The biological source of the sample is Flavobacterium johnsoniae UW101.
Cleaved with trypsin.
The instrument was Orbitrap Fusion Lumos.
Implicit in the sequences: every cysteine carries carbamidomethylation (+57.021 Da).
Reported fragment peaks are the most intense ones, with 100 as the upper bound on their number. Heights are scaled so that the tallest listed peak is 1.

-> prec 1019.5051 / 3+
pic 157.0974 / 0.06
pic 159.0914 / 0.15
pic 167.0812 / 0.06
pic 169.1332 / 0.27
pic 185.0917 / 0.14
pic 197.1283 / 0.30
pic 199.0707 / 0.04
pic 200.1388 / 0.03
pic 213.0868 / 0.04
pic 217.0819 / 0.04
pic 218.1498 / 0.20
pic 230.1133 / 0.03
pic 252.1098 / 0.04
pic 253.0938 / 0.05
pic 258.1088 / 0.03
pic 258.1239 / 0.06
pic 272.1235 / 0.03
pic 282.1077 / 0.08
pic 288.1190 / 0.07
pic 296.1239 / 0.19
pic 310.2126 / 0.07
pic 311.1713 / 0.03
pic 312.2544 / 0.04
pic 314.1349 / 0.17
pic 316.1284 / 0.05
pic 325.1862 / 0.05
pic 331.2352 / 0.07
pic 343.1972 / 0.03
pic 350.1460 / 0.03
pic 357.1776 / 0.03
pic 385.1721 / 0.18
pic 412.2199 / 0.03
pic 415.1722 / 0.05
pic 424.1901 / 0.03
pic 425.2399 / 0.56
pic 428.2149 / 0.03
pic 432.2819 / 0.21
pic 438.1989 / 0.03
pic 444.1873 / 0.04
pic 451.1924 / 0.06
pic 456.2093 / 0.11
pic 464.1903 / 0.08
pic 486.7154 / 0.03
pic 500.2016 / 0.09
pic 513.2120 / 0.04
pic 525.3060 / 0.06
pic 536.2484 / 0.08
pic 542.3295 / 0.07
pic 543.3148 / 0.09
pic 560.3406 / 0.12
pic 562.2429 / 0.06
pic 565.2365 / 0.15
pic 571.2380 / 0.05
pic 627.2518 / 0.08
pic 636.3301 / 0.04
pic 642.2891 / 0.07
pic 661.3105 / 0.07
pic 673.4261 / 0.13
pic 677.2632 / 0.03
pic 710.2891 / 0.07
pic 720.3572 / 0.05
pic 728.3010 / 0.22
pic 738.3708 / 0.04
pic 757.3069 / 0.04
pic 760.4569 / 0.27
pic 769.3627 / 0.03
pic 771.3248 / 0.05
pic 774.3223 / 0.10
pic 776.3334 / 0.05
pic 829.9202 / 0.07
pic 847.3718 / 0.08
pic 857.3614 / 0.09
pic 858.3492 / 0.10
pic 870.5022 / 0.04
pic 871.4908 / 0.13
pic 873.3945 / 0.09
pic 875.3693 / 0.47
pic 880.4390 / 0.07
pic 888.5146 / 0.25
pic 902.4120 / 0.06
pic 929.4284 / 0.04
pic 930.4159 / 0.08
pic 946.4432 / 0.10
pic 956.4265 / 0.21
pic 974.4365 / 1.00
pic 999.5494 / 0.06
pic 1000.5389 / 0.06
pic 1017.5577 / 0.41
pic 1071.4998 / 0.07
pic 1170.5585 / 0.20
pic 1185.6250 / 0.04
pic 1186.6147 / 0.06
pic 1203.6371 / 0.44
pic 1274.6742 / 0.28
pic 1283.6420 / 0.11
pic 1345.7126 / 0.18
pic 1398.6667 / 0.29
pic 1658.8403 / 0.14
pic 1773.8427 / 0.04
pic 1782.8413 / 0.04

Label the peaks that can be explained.
974.4365 (b8) | 425.2399 (int PVLD) | 875.3693 (b7) | 1203.6371 (y10) | 1017.5577 (y9) | 197.1283 (int VP) | 1398.6667 (b12) | 1274.6742 (y11) | 760.4569 (y7) | 169.1332 (int VP-CO) | 888.5146 (y8) | 728.3010 (b6) | 432.2819 (y4) | 956.4265 (b8-H2O) | 1170.5585 (b10) | 218.1498 (y2) | 296.1239 (b3-H2O) | 1345.7126 (y12) | 385.1721 (int PSEA) | 314.1349 (b3) | 565.2365 (b5) | 159.0914 (W immonium) | 1658.8403 (y15) | 185.0917 (int PS) | 871.4908 (y8-NH3) | 673.4261 (y6) | 560.3406 (y5) | 456.2093 (int PSEAA) | 1283.6420 (b11) | 946.4432 (a8) | 774.3223 (int PDHNYF) | 858.3492 (b7-NH3) | 543.3148 (y5-NH3) | 857.3614 (b7-H2O) | 464.1903 (int PDHN) | 627.2518 (int PDHNY) | 847.3718 (a7) | 536.2484 (b9²⁺) | 310.2126 (int PVL) | 288.1190 (int SEA) | 829.9202 (y15²⁺) | 710.2891 (b6-H2O) | 1071.4998 (b9) | 331.2352 (y3) | 542.3295 (y5-H2O) | 642.2891 (int PSEAAW) | 167.0812 (int PS-H2O) | 999.5494 (y9-H2O) | 258.1239 (int AW) | 1000.5389 (y9-NH3) | 562.2429 (int HNYF) | 1186.6147 (y10-NH3) | 451.1924 (b4) | 157.0974 (int PS-CO) | 325.1862 (int LQT-H2O) | 316.1284 (int WE) | 415.1722 (int HNY) | 253.0938 (int DH) | 1185.6250 (y10-H2O) | 870.5022 (y8-H2O) | 1782.8413 (b16) | 213.0868 (int PD) | 252.1098 (int HN) | 444.1873 (int WEQ) | 217.0819 (int SE) | 199.0707 (int SE-H2O) | 258.1088 (int EQ) | 230.1133 (int QT) | 350.1460 (int PDH) | 272.1235 (int EAA) | 343.1972 (int LQT) | 200.1388 (y2-H2O)

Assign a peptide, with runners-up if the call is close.
- TPDHNYFVPVLDPSEAAWEQSLQTLAK (0.99)

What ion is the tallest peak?
m/z 974.4365 is identified as b8, representing the first 8 residues (TPDHNYFV), charge 1+.

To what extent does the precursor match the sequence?
Theoretical m/z 1019.5048; mass error +0.2 ppm.